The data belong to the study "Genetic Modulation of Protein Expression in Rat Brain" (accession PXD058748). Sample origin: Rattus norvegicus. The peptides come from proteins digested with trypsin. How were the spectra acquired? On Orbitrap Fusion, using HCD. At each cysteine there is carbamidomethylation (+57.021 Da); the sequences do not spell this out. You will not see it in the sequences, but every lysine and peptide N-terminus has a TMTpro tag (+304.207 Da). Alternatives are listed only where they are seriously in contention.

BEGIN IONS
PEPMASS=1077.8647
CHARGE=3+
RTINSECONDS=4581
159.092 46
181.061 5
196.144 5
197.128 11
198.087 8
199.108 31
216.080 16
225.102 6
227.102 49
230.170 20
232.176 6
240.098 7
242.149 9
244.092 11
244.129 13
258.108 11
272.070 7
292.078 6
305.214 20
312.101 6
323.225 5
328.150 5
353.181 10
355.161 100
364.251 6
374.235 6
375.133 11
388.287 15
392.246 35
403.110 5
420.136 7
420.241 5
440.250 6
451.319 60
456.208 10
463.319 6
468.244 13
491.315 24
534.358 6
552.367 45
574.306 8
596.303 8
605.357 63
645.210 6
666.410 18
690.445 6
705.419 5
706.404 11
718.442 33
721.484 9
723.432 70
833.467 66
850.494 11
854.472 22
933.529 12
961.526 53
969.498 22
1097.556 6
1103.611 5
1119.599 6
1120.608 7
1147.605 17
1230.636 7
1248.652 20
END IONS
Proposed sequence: SVNLDQWTPEQIQCMQDMGNTK
Estimated confidence: confident, 99%
Elemental formula: C124[13C]14H221N33[15N]4O45S3
Precursor mass error: +2.1 ppm
Matched intensity: 82%
Cleavages seen: 15 of 21
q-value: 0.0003
Protein: Small ArfGAP 1 (Smap1, A0ABK0L9X6)
Annotated peaks: 159.092 is imm. W | 199.108 is internal TP | 227.102 is internal PE | 240.098 is internal EQ-H2O | 242.149 is internal QI | 244.092 is internal DQ | 258.108 is internal EQ | 292.078 is internal CM | 305.214 is cleaved tag | 328.150 is internal TPE | 355.161 is internal PEQ | 364.251 is a1 | 375.133 is internal MQD | 392.246 is b1 | 420.136 is internal QCM | 451.319 is y1 | 456.208 is internal TPEQ | 463.319 is a2 | 468.244 is internal PEQI | 491.315 is b2 | 534.358 is y2-H2O | 552.367 is y2 | 596.303 is internal PEQIQ | 605.357 is b3 | 666.410 is y3 | 690.445 is a4 | 705.419 is y4-H2O | 706.404 is y4-NH3 | 718.442 is b4 | 723.432 is y4 | 833.467 is b5 | 854.472 is y5 | 933.529 is a6 | 961.526 is b6 | 969.498 is y6 | 1097.556 is y7 | 1147.605 is b7 | 1230.636 is b8-H2O | 1248.652 is b8